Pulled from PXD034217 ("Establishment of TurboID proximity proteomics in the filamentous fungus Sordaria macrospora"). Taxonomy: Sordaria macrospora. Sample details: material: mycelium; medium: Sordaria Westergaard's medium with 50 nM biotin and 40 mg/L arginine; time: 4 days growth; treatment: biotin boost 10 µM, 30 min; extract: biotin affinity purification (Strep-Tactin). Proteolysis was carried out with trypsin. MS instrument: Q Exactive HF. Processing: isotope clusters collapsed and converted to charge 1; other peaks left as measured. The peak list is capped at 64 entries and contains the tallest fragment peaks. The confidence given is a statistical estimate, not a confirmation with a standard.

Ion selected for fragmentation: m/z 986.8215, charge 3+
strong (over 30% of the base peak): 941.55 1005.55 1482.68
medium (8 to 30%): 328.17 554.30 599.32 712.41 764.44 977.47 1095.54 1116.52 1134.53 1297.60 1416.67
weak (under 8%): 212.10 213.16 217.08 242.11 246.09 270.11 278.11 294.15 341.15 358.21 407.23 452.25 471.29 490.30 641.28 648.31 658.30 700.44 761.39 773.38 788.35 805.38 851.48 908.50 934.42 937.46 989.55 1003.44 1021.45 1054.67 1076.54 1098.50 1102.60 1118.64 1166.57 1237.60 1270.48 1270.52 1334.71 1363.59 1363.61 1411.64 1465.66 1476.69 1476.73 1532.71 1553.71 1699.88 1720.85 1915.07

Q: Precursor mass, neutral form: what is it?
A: 2957.443 Da, i.e. (m/z − 1.00728) × 3.

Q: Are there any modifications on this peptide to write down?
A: Yep: oxidation on M26.

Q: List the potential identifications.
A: VLSEDNFESLYNAAASEIPGSPIFIM[Oxidation]K
Confidence: 0.99

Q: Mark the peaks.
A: 1005.55 y9, 1482.68 b13, 941.55 y9-CH4SO, 1297.60 b11, 1134.53 b10, 764.44 y6, 1116.52 b10-H2O, 554.30 y4, 328.17 int. NAAA, 599.32 int. PGSPIF, 1118.64 y10, 294.15 y2, 278.11 int. YN, 1465.66 b13-NH3, 1411.64 b12, 213.16 b2, 934.42 b8, 1003.44 b9-H2O, 908.50 y8, 1553.71 b14, 700.44 y6-CH4SO, 452.25 int. PGSPI, 242.11 int. PGS, 217.08 int. SE, 805.38 b7, 1021.45 b9, 788.35 b7-NH3, 658.30 b6, 490.30 y4-CH4SO, 1334.71 y12, 851.48 y7, 407.23 y3, 641.28 b6-NH3

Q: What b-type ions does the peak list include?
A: b2, b6, b7, b8, b9, b10, b11, b12, b13 and b14.

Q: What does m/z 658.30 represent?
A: That's b6 at m/z 658.30, in other words the first 6 residues (VLSEDN), charge 1+.

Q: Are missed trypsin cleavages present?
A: No.